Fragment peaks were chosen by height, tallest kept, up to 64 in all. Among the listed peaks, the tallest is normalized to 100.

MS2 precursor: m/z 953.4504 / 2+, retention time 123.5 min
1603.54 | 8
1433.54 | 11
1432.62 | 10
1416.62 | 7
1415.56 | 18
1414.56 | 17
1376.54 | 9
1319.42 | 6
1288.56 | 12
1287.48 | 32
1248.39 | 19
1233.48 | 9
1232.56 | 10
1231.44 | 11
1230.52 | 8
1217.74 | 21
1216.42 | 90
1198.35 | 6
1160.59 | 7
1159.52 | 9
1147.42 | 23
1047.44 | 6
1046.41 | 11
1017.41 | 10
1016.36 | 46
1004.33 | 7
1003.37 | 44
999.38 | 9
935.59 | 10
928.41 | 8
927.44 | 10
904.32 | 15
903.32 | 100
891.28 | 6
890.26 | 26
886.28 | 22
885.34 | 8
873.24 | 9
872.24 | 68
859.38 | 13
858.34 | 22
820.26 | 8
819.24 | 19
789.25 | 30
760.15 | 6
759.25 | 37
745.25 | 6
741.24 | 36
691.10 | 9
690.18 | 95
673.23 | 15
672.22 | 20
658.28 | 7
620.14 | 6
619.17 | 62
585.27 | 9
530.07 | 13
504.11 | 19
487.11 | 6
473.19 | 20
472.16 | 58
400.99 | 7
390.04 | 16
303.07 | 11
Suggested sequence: [Formyl]-MIQEQTMLNVADNSGAR
Match probability: 90%
Mods: formylation on the N-terminus; Elemental formula: C76H128N24O29S2; Theoretical neutral mass: 1904.8720 Da; Share of listed intensity explained: 74%; Protein: Large ribosomal subunit protein uL14 (rplN, P0ADY5); Position in protein: 1-17; Protein's organism: Escherichia coli; Residues whose order the peaks leave open: M1-Q3, G15-R17
Marked peaks:
- y3, 303.07
- y4, 390.04
- b3, 400.99
- y5-17, 487.11
- y5, 504.11
- b4, 530.07
- y6, 619.17
- y6 13C, 620.14
- b5, 658.28
- y7-18, 672.22
- y7, 690.18
- y7 13C, 691.10
- b6-18, 741.24
- b6, 759.25
- b6 13C, 760.15
- y8, 789.25
- b7-18, 872.24
- y9-18, 885.34
- y9-17, 886.28
- b7, 890.26
- b7 13C, 891.28
- y9, 903.32
- y9 13C, 904.32
- y10-17, 999.38
- b8, 1003.37
- b8 13C, 1004.33
- y10, 1016.36
- y10 13C, 1017.41
- y11, 1147.42
- b10-18, 1198.35
- b10, 1216.42
- y12-18, 1230.52
- y12-17, 1231.44
- y12-17 13C, 1232.56
- y12, 1248.39
- b11, 1287.48
- b11 13C, 1288.56
- y13, 1376.54
- b14, 1603.54

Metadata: The sample material stems from Escherichia coli. Sample conditions: material: cells. Enzymatic digestion was performed using trypsin. The measurements used LTQ Orbitrap Elite as the mass spectrometer and CID for fragmentation. Fragment m/z values are accurate only to about 0.5.